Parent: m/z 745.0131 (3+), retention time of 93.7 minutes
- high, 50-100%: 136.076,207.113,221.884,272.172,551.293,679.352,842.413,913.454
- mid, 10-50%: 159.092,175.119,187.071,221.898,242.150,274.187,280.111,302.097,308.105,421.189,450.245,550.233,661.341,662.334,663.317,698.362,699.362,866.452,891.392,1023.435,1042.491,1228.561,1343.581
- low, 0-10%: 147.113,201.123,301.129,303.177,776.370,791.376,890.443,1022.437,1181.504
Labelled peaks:
- y1 +R, 175.12
- y2 +Q, 303.18
- y3 +F, 450.25
- y4 +T, 551.29
- y5 +Q, 679.35
- y6 +Y, 842.41
- y7 +A, 913.45
- y8 +E, 1042.49
- y10 +GE, 1228.56
- y11 +D, 1343.58
- b2 +C[+57.0215]F, 308.11
- b3 +L, 421.19
- b4 +E, 550.23
- b5 +L, 663.32
- b6 +Q, 791.38
- b7 +V, 890.44
- y5-H2O, 661.34
- a2, 280.11
- internal-GE, 187.07
- internal-LQ, 242.15
- internal-DGE, 302.10
- imm(Y), 136.08
Best hit: C[+57.0215]FLELQVDGEEAYQTFQR, 0.99
Modified residues: carbamidomethylation on C1 | Precursor mass error: +0.8 ppm | Explained intensity: 64% | Neutral mass: 2232.017 Da | Residues the ladder does not order: C1-F2, G9-E10

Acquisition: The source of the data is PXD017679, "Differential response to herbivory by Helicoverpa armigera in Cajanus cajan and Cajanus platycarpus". Species of origin: Cajanus cajan. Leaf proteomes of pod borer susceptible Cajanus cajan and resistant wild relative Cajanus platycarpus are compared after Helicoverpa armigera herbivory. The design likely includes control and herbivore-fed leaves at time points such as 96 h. Conditions of this sample: material: leaf. Digestion was done with trypsin. Mass spectrometer used: Q Exactive HF.